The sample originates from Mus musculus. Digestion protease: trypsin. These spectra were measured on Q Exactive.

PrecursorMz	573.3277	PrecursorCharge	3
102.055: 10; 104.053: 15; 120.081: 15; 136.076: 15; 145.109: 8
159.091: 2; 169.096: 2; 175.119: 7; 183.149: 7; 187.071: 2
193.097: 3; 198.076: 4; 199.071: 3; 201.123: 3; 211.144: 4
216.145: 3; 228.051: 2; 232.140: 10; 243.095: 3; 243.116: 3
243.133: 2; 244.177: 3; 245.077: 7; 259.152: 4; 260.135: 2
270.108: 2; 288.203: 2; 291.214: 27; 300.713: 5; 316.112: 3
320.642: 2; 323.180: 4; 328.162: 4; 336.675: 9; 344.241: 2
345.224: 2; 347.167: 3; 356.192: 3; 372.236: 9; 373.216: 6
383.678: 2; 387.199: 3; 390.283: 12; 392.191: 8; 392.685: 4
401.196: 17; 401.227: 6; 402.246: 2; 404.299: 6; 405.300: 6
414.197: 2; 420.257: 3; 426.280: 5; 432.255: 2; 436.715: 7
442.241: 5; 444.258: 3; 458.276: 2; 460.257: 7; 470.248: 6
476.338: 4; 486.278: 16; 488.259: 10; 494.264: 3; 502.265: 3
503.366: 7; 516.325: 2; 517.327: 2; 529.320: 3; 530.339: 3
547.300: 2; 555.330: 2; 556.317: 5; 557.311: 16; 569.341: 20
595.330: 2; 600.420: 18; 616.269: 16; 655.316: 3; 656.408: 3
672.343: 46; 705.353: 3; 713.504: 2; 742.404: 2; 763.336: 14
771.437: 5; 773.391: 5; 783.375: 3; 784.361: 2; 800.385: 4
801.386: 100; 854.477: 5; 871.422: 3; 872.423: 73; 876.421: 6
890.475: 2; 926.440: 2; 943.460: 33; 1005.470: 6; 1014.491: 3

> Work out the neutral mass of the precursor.
1716.961 Da. Working: subtract the proton mass 1.00728 from the m/z, then multiply by 3.

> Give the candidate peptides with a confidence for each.
[iTRAQ4plex]-DSPGDFLELPIVK[iTRAQ4plex] (99%)

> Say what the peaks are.
  291.214 y1
  390.283 y2
  503.366 y3
  600.420 y4
  300.713 y4^2+
  713.504 y5
  260.135 b1
  347.167 b2
  616.269 b5
  763.336 b6
  876.421 b7
  1005.470 b8
  232.140 a1
  102.055 imm E
  120.081 imm F
  145.109 intact tag

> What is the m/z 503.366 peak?
The ion y3 accounts for m/z 503.366: the last 3 residues (IVK), charge 1+.